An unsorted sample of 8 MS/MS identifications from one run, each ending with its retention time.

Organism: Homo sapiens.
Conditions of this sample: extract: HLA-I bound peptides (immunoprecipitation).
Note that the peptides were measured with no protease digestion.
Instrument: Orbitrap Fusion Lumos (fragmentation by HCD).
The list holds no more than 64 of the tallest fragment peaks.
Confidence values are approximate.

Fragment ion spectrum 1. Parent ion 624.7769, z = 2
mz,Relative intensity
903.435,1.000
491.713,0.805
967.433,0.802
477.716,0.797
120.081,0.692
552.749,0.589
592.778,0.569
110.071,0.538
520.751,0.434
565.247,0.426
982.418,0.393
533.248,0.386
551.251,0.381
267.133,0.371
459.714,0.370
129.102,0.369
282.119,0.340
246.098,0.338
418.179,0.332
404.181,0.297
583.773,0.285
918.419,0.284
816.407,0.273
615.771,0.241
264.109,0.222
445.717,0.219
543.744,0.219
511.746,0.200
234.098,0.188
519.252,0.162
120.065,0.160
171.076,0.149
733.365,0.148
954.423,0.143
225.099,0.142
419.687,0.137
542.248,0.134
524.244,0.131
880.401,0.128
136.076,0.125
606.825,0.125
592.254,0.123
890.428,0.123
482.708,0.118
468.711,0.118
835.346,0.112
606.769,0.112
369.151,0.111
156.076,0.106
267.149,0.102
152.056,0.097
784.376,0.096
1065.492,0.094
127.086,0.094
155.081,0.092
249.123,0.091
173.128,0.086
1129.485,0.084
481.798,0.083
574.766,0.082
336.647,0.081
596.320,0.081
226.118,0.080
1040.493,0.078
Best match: GSHSM(ox)RYFFT 0.99
Interpreted peaks: y_7-CH4SO (903.44), b_8(2+) (491.71), y_7 (967.43), immonium F (120.08), y_8(2+) (552.75), p-CH4SO(2+) (592.78), immonium H (110.07), y_8-CH4SO(2+) (520.75), b_9(2+) (565.25), b_8 (982.42), y_2 (267.13), b_3 (282.12), b_7(2+) (418.18), b_8-CH4SO (918.42), y_6-CH4SO (816.41), p-H2O(2+) (615.77), b_3-H2O (264.11), y_8-H2O(2+) (543.74), y_1 (120.07), y_5 (733.37), a_8 (954.42), int. SH (225.10), y_6 (880.40), immonium Y (136.08), b_8-H2O(2+) (482.71), b_7 (835.35), b_4 (369.15), b_9-CH4SO (1065.49), y_2-H2O (249.12), b_9 (1129.49), b_6(2+) (336.65), y_8-CH4SO (1040.49)
tR = 53.8 min

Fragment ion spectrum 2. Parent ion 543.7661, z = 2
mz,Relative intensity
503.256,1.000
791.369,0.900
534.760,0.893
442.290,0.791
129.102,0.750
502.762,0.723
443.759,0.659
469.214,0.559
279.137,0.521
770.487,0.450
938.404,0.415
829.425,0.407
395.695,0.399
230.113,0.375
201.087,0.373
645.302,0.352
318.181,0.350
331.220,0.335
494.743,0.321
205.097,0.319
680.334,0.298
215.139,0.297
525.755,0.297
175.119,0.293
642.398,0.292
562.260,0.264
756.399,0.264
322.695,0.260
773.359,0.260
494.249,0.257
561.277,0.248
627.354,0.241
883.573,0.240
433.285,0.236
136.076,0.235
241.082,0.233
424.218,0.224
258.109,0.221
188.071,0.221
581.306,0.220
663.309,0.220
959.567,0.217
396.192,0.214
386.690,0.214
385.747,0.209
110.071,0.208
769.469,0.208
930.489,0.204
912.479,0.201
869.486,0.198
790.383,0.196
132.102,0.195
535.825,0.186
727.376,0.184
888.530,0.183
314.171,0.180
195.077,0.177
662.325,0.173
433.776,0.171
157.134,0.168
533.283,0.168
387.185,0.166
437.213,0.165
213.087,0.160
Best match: QEALHTQM(ox)L 0.99
Interpreted peaks: b_7-NH3 (791.37), p-H2O(2+) (534.76), b_8-H2O(2+) (469.21), y_2 (279.14), b_8-NH3 (938.40), y_7 (829.43), b_7-H2O(2+) (395.70), a_2 (230.11), y_5 (645.30), b_6 (680.33), y_2-CH4SO (215.14), b_5-NH3 (562.26), b_5-H2O (561.28), b_2-NH3 (241.08), b_4-H2O (424.22), b_2 (258.11), y_5-CH4SO (581.31), b_6-NH3 (663.31), b_7-NH3(2+) (396.19), immonium H (110.07), b_7-H2O (790.38), y_1 (132.10), int. EAL (314.17), b_6-H2O (662.33)
Apparently also in the isolation window: KAKTNVKLW/2 at m/z 544.34, with y_1 (205.10), y_2 (318.18), b_6 (642.40), b_7 (770.49), b_8 (883.57), y_7 (888.53), y_8 (959.57)
tR = 43.9 min

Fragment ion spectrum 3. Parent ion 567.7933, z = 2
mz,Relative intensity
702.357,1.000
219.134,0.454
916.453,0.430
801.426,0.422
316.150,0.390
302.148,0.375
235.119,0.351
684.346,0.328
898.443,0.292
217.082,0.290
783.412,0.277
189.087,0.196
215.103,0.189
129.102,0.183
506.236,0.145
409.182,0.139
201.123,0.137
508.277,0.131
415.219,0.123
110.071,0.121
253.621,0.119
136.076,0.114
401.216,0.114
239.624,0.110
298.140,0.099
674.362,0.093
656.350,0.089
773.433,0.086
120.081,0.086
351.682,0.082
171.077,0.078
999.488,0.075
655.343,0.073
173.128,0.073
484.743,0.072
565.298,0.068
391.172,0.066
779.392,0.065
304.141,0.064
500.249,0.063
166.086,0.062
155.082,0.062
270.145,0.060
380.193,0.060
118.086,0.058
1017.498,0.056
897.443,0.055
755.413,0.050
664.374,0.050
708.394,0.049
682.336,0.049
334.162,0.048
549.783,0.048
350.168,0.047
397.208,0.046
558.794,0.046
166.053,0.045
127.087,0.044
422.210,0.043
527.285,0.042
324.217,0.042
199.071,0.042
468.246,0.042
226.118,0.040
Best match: HPSSPPVVDTV 0.99
Interpreted peaks: b_7 (702.36), y_2 (219.13), b_9 (916.45), b_8 (801.43), y_3-H2O (316.15), b_6(2+) (302.15), b_2 (235.12), b_7-H2O (684.35), b_9-H2O (898.44), int. DT (217.08), b_8-H2O (783.41), int. DT-CO (189.09), int. VD (215.10), b_5 (506.24), b_4 (409.18), y_2-H2O (201.12), int. PPVVD (508.28), y_4-H2O (415.22), immonium H (110.07), b_5(2+) (253.62), b_8(2+) (401.22), a_7 (674.36), a_8 (773.43), b_7(2+) (351.68), b_10-H2O (999.49), int. PSSPPV (565.30), b_4-H2O (391.17), b_3-H2O (304.14), b_10-H2O(2+) (500.25), y_1 (118.09), b_10 (1017.50), y_7-H2O (708.39), y_3 (334.16), int. DT-H2O (199.07)
tR = 50.0 min

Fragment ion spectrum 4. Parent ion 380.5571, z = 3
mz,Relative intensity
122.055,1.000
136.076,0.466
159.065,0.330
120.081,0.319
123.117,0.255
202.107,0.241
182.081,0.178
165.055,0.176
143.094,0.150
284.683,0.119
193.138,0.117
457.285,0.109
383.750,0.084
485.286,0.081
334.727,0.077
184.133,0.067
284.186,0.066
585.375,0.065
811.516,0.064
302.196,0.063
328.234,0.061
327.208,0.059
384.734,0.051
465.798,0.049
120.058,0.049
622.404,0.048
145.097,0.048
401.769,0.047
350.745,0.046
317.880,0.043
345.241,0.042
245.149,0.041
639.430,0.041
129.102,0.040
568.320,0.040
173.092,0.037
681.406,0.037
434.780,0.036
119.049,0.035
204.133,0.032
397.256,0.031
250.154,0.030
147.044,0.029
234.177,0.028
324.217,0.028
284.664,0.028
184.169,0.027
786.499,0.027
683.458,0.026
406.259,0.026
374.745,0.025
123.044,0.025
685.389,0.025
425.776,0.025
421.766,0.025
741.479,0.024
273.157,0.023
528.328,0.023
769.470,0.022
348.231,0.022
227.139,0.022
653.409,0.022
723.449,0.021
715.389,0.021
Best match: ATKRLLQFY 0.95
Interpreted peaks: immonium Y (136.08), immonium F (120.08), y_1 (182.08), b_4 (457.29), b_7 (811.52), a_2 (145.10), b_2 (173.09), b_7-H2O(2+) (397.26), b_6 (683.46), b_7(2+) (406.26)
tR = 60.8 min

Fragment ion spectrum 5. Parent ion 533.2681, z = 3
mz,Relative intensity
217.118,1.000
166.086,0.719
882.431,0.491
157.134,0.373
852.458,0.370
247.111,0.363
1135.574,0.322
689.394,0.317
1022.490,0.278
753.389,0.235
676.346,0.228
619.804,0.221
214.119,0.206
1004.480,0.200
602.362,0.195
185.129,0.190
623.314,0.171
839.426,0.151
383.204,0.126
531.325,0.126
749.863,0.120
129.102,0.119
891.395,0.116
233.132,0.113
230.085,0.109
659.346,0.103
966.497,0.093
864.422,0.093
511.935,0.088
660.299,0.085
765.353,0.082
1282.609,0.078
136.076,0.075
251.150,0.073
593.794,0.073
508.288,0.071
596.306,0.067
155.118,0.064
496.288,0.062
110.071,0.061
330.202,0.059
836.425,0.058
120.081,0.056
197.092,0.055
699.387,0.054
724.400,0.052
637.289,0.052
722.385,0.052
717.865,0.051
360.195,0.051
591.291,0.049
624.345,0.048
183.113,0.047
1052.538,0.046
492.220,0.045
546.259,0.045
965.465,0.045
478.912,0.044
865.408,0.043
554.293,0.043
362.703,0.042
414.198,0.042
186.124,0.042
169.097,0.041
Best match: VM(ox)IGENVDEKHLPT 0.99
Interpreted peaks: y_2 (217.12), b_2 (247.11), y_12(2+) (676.35), y_11(2+) (619.80), y_7 (839.43), y_13(2+) (749.86), p-CH4SO(3+) (511.94), b_6 (660.30), int. EKHL (508.29), b_6-CH4SO (596.31), immonium H (110.07), y_3 (330.20), y_6 (724.40), y_13-CH4SO(2+) (717.87), b_3 (360.20), y_10(2+) (591.29), b_2-CH4SO (183.11), y_9 (1052.54), b_5 (546.26), y_6(2+) (362.70), int. IGEN (414.20)
Apparently also in the isolation window: ALEEQLHQV/2 at m/z 533.78, with b_2 (185.13), y_3 (383.20), y_4 (496.29), y_5 (624.35), y_6 (753.39), y_7 (882.43)
tR = 50.0 min

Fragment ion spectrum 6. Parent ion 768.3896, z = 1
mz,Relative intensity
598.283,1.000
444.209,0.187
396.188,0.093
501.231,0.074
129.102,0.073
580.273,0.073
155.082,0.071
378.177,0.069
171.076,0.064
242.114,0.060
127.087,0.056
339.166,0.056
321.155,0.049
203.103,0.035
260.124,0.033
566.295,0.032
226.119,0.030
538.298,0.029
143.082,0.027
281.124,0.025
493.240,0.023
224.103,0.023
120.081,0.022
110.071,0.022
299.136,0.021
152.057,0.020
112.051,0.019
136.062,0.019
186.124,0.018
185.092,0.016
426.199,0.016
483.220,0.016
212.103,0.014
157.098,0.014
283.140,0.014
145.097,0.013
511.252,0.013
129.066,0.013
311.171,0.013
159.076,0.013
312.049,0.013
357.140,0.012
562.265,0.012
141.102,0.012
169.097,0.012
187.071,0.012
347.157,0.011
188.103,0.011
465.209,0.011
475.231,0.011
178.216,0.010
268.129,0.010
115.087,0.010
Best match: GLPGSPGSP 0.98
Interpreted peaks: y_7 (598.28), y_5 (444.21), int. PGSPG (396.19), y_6 (501.23), y_7-H2O (580.27), int. PG (155.08), y_3-H2O (242.11), int. PG-CO (127.09), y_4-H2O (339.17), y_2 (203.10), y_3 (260.12), b_7 (566.30), a_7 (538.30), int. GSPG (299.14), y_2-H2O (185.09), y_5-H2O (426.20), y_6-H2O (483.22)
tR = 45.8 min

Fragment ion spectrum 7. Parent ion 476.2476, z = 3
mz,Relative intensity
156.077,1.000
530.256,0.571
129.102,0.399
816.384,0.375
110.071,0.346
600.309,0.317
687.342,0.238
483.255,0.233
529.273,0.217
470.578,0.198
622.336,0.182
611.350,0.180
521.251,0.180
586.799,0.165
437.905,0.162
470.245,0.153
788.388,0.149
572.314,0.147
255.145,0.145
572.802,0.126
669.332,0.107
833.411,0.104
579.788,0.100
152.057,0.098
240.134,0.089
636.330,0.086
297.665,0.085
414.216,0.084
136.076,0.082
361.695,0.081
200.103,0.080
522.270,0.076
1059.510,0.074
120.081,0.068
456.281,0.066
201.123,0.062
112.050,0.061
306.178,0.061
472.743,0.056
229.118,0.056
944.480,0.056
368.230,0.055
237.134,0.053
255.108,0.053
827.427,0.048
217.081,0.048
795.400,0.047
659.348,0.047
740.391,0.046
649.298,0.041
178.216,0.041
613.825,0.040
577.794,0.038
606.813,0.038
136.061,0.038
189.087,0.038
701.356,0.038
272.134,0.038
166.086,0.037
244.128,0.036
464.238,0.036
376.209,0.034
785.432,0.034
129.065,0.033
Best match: DRISGASEKDIVH 0.99
Interpreted peaks: y_1 (156.08), b_10(2+) (530.26), b_8 (816.38), immonium H (110.07), b_6 (600.31), b_7 (687.34), y_4 (483.26), b_5 (529.27), p-H2O(3+) isotope (470.58), y_5 (611.35), b_10-H2O(2+) (521.25), b_11(2+) (586.80), y_12(3+) (437.91), p-H2O(3+) (470.25), a_8 (788.39), a_6 (572.31), y_2 (255.15), b_7-H2O (669.33), b_12(2+) (636.33), y_5-NH3(2+) (297.67), y_7(2+) (414.22), y_6-H2O(2+) (361.70), b_10 (1059.51), int. KDIV (456.28), int. IS (201.12), y_5(2+) (306.18), b_9(2+) (472.74), int. DI (229.12), b_9 (944.48), y_3 (368.23), y_2-H2O (237.13), b_2-NH3 (255.11), y_7 (827.43), int. SE (217.08), a_7 (659.35), y_6 (740.39), b_11-H2O(2+) (577.79), int. SE-CO (189.09), b_2 (272.13), int. KD (244.13), int. GA (129.07)
tR = 36.3 min

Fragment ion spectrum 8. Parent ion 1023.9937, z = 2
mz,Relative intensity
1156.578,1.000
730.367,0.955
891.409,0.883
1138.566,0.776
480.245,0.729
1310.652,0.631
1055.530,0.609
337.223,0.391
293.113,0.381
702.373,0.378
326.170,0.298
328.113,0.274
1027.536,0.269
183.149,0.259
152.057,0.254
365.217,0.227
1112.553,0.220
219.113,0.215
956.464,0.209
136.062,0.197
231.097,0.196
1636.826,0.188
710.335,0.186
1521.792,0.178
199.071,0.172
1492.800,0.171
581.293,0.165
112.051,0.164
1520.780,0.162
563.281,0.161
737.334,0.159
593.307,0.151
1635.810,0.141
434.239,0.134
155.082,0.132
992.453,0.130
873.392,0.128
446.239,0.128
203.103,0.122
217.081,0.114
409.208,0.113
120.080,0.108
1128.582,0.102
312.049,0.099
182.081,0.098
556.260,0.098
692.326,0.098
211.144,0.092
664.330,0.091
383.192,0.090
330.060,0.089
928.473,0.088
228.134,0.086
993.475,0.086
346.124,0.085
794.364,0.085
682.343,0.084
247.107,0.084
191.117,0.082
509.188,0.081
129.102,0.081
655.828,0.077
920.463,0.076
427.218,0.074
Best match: FAVQFHPEVTPGPIDTEY 0.99
Interpreted peaks: b_10 (1156.58), b_6 (730.37), y_8 (891.41), b_10-H2O (1138.57), int. PGPID (480.25), b_12 (1310.65), b_9 (1055.53), y_2-H2O (293.11), a_6 (702.37), int. PEV (326.17), int. DTE-H2O (328.11), a_9 (1027.54), int. PI-CO (183.15), int. PGPI (365.22), b_2 (219.11), b_8 (956.46), int. TE (231.10), b_15 isotope (1636.83), b_14 isotope (1521.79), int. DT-H2O (199.07), a_14 (1492.80), int. PEVTPG (581.29), b_14 (1520.78), y_6 (737.33), b_5 (593.31), b_15 (1635.81), int. PG (155.08), y_9 (992.45), y_8-H2O (873.39), b_4 (446.24), int. TE-CO (203.10), int. DT (217.08), immonium F (120.08), a_10 (1128.58), y_1 (182.08), int. PIDTE (556.26), int. PI (211.14), int. GPID (383.19), a_8 (928.47), int. VQ (228.13), int. DTE (346.12), a_2 (191.12), y_4-H2O (509.19), b_12(2+) (655.83), int. PEVT (427.22)
tR = 81.3 min